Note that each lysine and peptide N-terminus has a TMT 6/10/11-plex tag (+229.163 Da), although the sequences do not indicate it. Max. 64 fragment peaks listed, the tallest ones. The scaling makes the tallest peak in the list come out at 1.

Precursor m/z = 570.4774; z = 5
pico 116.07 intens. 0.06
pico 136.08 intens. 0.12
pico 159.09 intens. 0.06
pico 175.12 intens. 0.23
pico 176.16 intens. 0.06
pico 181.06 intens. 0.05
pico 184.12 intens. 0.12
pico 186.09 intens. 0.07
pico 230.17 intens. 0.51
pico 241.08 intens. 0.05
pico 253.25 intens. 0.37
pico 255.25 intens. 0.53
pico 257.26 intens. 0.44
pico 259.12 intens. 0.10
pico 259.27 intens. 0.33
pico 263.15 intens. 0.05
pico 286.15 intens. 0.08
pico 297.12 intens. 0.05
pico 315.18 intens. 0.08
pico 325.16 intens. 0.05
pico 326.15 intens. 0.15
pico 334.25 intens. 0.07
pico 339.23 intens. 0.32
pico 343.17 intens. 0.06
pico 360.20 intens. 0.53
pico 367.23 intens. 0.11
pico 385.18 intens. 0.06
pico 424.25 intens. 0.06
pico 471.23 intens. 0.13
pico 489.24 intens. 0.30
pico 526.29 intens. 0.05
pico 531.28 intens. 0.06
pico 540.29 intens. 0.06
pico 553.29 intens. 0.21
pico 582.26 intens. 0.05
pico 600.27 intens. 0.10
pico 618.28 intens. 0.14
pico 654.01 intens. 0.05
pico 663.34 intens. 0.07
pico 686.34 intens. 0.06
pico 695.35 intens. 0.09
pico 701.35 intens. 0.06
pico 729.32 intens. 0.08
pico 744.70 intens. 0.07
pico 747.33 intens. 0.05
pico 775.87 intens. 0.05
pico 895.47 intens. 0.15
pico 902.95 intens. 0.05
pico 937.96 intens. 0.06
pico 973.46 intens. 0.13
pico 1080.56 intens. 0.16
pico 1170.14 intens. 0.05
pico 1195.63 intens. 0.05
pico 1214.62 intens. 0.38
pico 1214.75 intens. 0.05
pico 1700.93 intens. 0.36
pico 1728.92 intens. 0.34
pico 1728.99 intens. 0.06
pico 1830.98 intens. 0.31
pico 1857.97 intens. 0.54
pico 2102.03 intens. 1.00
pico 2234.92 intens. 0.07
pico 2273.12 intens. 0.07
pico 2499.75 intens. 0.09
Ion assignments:
b13+: 2102.03
b11+: 1857.97
y3+: 360.20
tag ion: 230.17
a10+: 1700.93
b10+: 1728.92
a1+: 339.23
y4+: 489.24
y1+: 175.12
b3+: 553.29
b5+: 895.47
y5+: 618.28
y4-H2O+: 471.23
b1++: 184.12
Y immonium: 136.08
b1+: 367.23
y5-H2O+: 600.27
y2-NH3+: 286.15
y6-H2O+: 729.32
internal GQ: 186.09
W immonium: 159.09
b13+++: 701.35
b2+: 424.25
y3-NH3+: 343.17
b7++: 540.29
b9++: 686.34
b7-H2O++: 531.28
y6+: 747.33
Call: HGEWRPSYEKEEDEEEGQR
Estimated probability: 99%
Modifications: only the fixed ones | Chemical formula: C116[13C]8H184N32[15N]2O43 | Monoisotopic mass: 2847.3466 Da | Precursor error: +1.4 ppm | Share of listed intensity explained: 57% | Bond coverage: 13 of 18 | Neutral mass: 2847.351 Da | Order not fixed by the main ion series: W4-R5, P6-S7, Y8-E9, E12-D13, G17-Q18

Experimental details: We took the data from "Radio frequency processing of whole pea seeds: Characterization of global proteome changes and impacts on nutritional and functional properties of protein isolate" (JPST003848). Source organism: Lathyrus oleraceus subsp. oleraceus. Experimental condition: material: seed protein isolate. The sample was digested using trypsin. Tandem mass spectra were obtained on Q Exactive.